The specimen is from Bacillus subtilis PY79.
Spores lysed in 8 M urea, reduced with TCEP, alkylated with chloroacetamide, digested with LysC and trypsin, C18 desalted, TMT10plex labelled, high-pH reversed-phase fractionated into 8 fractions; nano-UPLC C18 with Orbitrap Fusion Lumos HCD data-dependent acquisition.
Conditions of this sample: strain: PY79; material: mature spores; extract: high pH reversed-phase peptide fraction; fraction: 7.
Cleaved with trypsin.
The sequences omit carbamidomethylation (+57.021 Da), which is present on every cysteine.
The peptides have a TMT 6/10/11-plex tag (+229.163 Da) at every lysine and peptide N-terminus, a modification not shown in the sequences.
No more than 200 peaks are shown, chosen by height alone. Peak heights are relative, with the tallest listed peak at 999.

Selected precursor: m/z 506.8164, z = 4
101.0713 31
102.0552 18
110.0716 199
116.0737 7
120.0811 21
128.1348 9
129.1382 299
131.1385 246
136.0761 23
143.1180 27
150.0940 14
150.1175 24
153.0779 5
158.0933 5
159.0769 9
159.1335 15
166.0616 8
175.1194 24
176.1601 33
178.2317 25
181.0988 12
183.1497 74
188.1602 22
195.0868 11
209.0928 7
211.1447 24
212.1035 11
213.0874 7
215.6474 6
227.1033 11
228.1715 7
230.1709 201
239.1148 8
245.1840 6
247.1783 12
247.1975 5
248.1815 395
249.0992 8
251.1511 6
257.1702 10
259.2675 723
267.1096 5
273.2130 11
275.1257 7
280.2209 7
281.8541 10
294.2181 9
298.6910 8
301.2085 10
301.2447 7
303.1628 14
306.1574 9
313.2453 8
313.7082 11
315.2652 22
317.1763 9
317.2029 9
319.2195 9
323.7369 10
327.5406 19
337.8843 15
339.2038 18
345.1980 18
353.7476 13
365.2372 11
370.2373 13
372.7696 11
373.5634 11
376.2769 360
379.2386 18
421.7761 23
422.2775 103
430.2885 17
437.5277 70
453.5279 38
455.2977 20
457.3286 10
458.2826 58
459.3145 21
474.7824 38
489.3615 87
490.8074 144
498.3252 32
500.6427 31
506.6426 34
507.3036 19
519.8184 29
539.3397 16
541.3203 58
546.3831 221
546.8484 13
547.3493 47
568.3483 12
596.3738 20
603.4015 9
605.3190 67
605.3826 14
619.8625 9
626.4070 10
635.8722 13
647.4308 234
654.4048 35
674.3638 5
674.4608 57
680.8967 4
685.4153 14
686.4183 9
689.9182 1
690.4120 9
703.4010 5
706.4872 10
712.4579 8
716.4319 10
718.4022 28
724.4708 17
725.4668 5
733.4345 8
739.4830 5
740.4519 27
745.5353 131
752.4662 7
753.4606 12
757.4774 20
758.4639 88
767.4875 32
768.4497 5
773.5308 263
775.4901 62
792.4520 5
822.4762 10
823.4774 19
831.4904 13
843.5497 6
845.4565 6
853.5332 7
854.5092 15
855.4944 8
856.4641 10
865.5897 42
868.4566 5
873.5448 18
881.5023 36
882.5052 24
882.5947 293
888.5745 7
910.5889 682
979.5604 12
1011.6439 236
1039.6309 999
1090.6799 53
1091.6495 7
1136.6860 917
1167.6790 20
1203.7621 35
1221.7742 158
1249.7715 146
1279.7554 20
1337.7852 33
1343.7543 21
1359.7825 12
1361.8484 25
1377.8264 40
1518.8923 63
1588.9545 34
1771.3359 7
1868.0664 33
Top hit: KSVHEPLQTGIK, 0.99
Mods: only the fixed ones | Formula: C83[13C]12H161N20[15N]3O24 | Monoisotopic mass: 2023.2398 Da | Error: -1.7 ppm | Share of listed intensity explained: 63% | Cleavages seen: 11 of 11 | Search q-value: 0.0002 | Protein match: ATP synthase subunit alpha (atpA, P37808) | Protein positions: 140-151 | Measured neutral mass: 2023.236 Da | Residues the ladder does not order: none
Peaks accounted for: 1039.6309 b5, 1136.6860 b6, 910.5889 b4, 376.2769 y1, 129.1382 reporter ion, 882.5947 a4, 773.5308 b3, 131.1385 reporter ion, 1011.6439 a5, 647.4308 y4, 546.3831 y3, 230.1709 tag ion, 110.0716 H immonium, 1221.7742 a7, 1249.7715 b7, 745.5353 a3, 758.4639 y5-NH3, 489.3615 y2, 183.1497 int(PL-CO), 775.4901 y5, 674.4608 b2, 1377.8264 b8, 101.0713 Q immonium, 211.1447 int(PL), 757.4774 y5-H2O, 339.2038 int(PLQ), 102.0552 E immonium, 227.1033 int(EP), 159.0769 int(TG), 128.1348 reporter ion, 294.2181 b1^2, 239.1148 int(HE-CO), 249.0992 int(HE-H2O), 209.0928 int(EP-H2O), 888.5745 y6, 245.1840 y2^2, 267.1096 int(HE), 768.4497 b10^2